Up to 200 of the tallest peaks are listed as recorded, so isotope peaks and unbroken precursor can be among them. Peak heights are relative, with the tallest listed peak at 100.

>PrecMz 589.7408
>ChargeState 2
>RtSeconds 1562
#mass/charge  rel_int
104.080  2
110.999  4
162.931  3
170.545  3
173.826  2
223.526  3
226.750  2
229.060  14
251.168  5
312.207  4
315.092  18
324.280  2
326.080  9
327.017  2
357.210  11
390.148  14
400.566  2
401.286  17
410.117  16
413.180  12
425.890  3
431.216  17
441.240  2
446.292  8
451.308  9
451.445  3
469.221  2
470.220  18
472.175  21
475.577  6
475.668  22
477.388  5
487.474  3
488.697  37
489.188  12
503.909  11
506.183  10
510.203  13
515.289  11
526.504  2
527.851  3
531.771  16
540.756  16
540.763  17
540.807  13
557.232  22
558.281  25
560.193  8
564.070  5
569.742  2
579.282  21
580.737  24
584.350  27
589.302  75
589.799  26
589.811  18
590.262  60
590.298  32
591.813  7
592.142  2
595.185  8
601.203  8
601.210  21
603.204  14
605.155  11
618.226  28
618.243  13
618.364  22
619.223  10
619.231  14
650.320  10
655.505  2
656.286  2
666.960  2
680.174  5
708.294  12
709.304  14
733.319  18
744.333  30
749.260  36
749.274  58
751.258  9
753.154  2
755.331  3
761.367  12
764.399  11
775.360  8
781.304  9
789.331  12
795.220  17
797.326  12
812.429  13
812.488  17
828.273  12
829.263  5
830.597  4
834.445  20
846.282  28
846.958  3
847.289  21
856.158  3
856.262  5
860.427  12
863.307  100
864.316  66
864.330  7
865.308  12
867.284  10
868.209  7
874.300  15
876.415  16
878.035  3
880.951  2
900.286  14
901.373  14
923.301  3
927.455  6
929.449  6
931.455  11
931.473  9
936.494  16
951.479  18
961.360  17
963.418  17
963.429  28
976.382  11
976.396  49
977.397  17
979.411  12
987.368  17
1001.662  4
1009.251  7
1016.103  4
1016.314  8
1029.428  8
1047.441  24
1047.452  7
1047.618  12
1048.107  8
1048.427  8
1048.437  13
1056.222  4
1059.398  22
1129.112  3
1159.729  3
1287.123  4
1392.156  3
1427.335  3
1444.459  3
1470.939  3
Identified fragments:
* 390.148 = y2
* 618.226 = y4
* 749.274 = y5
* 863.307 = y6
* 976.396 = y7
* 488.697 = y7^2+
* 1047.441 = y8
* 789.331 = b7
* 601.203 = y4-NH3
* 846.282 = y6-NH3
* 413.180 = b4-NH3
* 540.756 = precursor-H3PO4^2+
* 580.737 = precursor-H2O^2+
* 619.223 = y4 iso1
* 847.289 = y6-NH3 iso1
* 864.316 = y6 iso1
* 977.397 = y7 iso1
Best candidate: MALNMNNY[+79.9663]K - near certain, 99%
Modified residues: phosphorylation on Y8 | Elemental formula: C46H76N13O17PS2 | Theoretical neutral mass: 1177.4661 Da | Share of listed intensity explained: 26% | Cleavages seen: 6 of 8 | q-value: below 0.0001 | Source protein: Isoform 2 of Nebulette (NEBL, O76041-2) | Position in protein: 37-45 | Protein's organism: Homo sapiens | Order taken from the database: Y8-K9

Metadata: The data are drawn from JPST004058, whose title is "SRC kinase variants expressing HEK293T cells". Sample: Homo sapiens. Sample conditions: strain: HEK293T; material: cell lysate; extract: TiO2 phosphopeptide enrichment. The protein sample was treated with trypsin for digestion.